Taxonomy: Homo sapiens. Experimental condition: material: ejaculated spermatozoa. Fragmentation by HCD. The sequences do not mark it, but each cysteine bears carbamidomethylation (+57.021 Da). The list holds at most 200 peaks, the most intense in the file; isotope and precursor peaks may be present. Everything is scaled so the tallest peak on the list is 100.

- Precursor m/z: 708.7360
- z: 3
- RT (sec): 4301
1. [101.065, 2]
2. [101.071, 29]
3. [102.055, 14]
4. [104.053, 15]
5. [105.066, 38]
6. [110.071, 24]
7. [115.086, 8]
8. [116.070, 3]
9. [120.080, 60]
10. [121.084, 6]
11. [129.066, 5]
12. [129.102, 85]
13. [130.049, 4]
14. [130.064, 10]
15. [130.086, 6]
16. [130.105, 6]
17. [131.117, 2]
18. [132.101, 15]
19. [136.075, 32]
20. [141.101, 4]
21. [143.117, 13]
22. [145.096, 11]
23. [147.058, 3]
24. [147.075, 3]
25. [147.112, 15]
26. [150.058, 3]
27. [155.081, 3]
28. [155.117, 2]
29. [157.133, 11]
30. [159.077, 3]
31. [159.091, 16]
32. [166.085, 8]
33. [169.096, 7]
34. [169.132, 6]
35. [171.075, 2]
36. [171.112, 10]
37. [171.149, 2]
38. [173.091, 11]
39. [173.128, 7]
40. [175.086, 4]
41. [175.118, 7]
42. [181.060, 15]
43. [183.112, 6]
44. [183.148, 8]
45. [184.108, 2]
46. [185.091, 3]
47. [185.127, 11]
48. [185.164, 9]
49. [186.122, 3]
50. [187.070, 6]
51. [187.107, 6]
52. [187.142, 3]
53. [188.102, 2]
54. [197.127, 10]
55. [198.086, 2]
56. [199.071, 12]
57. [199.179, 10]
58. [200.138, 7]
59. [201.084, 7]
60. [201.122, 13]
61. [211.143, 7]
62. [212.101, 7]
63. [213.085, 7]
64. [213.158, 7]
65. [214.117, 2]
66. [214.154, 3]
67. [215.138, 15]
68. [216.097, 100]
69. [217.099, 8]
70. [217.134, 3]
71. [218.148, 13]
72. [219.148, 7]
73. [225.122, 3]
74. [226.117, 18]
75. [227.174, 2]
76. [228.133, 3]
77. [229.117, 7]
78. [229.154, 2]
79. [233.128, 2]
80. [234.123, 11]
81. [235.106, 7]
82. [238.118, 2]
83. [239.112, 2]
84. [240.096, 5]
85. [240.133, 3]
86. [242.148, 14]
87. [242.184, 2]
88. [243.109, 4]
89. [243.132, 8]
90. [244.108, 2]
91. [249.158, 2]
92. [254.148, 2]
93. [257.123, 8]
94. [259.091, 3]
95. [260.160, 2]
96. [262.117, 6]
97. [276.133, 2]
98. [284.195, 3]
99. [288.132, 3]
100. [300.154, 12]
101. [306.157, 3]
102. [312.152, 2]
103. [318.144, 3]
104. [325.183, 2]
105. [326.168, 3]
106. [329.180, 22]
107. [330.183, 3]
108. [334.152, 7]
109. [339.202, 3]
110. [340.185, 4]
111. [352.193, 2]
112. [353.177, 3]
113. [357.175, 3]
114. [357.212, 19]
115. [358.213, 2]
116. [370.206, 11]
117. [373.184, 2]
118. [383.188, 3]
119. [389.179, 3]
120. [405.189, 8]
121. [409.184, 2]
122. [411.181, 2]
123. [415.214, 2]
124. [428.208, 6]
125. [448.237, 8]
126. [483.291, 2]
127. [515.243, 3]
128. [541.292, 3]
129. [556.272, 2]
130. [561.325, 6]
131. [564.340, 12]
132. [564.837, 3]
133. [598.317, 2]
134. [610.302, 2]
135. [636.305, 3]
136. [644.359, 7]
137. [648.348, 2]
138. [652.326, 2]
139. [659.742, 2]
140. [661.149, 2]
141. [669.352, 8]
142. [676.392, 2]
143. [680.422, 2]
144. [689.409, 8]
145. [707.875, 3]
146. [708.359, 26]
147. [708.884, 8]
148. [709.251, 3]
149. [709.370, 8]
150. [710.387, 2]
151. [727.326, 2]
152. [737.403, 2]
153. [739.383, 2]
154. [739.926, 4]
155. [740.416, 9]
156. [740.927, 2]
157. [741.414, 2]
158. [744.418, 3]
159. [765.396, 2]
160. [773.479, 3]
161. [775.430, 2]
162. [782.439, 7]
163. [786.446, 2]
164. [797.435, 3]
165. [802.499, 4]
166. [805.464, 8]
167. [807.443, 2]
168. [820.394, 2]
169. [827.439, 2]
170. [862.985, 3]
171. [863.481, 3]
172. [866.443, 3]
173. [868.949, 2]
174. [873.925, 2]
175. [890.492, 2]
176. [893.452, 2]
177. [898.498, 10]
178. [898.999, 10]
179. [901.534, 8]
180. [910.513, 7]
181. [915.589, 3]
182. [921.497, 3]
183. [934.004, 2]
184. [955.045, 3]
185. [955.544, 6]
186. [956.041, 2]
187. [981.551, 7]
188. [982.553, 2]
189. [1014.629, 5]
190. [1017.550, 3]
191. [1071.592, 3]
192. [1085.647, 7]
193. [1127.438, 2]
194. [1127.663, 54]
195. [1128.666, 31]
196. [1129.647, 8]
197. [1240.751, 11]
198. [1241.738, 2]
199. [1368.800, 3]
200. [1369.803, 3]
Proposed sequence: SQLADLQQLPDILKITEAK (prob. 0.99)
Elemental formula: C94H162N24O31 | Precursor mass error: +1.1 ppm | Share of listed intensity explained: 40% | Protein: Outer dense fiber protein 2 (ODF2, Q5BJF6) | Order taken from the database: S1-Q2, L6-Q7, P10-D11, T16-E17
Labelled peaks:
b2 216.097
y1-H2O 129.102
y10 1127.663
y10 13C 1128.666
Imm-Q 101.071
b3 329.180
y1 147.112
Imm-E 102.055
y2 218.148
y2-NH3 201.122
int. LAD 300.154
y10²⁺ 564.340
b2-NH3 199.071
y11 1240.751
int. LQQ 370.206
y16²⁺ 13C 898.999
y16²⁺ 898.498
y13-NH3²⁺ 740.416
y4 448.237
b2 13C 217.099
y6 689.409
y14²⁺ 805.464
b14²⁺ 782.439
y2-H2O 200.138
int. QLAD 428.208
y5 561.325
y1-NH3 130.086
y17²⁺ 13C 955.544
y13-H2O²⁺ 739.926
y7 802.499
int. DLQ 357.175
int. LPD 326.168
y12 13C 1369.803
y12 1368.800
b5 515.243
y15²⁺ 862.985
int. QLP 339.202
b3 13C 330.183
y8 915.589
y17²⁺ 955.045
y15²⁺ 13C 863.481
y10²⁺ 13C 564.837
b8-H2O 866.443
b4-NH3 383.188
a2 188.102
b2-H2O 198.086
y12-NH3²⁺ 676.392
b3-NH3 312.152
int. LQQL 483.291
int. ITEA 415.214
y17²⁺ 13C2 956.041
y2-NH3²⁺ 101.065